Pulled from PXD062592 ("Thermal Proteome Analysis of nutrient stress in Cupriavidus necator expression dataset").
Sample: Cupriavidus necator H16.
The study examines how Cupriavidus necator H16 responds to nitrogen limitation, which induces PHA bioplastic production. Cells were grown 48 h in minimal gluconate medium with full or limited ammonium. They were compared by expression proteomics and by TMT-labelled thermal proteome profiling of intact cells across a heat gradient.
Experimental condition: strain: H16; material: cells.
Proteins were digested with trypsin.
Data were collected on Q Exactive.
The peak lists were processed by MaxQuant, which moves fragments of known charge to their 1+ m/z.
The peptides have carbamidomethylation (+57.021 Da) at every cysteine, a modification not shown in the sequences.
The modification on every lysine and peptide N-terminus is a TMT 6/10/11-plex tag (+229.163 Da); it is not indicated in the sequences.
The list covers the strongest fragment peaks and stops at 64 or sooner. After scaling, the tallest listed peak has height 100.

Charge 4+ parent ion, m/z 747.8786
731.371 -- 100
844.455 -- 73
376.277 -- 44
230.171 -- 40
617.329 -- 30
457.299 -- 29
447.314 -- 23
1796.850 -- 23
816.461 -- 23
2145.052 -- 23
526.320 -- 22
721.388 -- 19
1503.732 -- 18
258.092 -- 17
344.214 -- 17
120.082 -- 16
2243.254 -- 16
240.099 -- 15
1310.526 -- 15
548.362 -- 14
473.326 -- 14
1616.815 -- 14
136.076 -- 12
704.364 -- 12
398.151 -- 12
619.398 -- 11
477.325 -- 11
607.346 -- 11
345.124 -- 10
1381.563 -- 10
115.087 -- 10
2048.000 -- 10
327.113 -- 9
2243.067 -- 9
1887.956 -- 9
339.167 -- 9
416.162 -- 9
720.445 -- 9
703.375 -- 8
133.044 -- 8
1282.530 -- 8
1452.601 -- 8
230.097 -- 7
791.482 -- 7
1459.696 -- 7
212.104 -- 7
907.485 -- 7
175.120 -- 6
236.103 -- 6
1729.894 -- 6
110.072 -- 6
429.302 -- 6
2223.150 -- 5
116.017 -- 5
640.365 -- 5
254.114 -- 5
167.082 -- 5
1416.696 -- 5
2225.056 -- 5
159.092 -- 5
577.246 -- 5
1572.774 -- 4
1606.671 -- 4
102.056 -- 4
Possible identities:
- NLCNIPCSALLSSDITASVNCAK + a sodium ion in place of a proton (+21.982 Da) (site open) (confidence 90%)
Source protein: Lysozyme C (LYZ, P00698)
Position in protein: 92-114
Peak annotations: 731.37 b4, 844.46 b5, 376.28 y1, 230.17 tag ion, 617.33 b3, 457.30 b2, 447.31 y2, 1796.85 b14, 816.46 a5, 2145.05 y18, 721.39 y4, 1503.73 y12, 258.09 internal PC, 344.21 b1, 1616.82 y13, 704.36 y4-NH3, 607.35 y3, 345.12 internal PCS, 2048.00 y17, 327.11 internal PCS-H2O, 1887.96 y16, 416.16 internal PCSA, 703.38 y4-H2O, 133.04 immonium C(cam), 230.10 internal PC-CO, 907.49 y6, 1729.89 y14, 429.30 a2, 1416.70 y11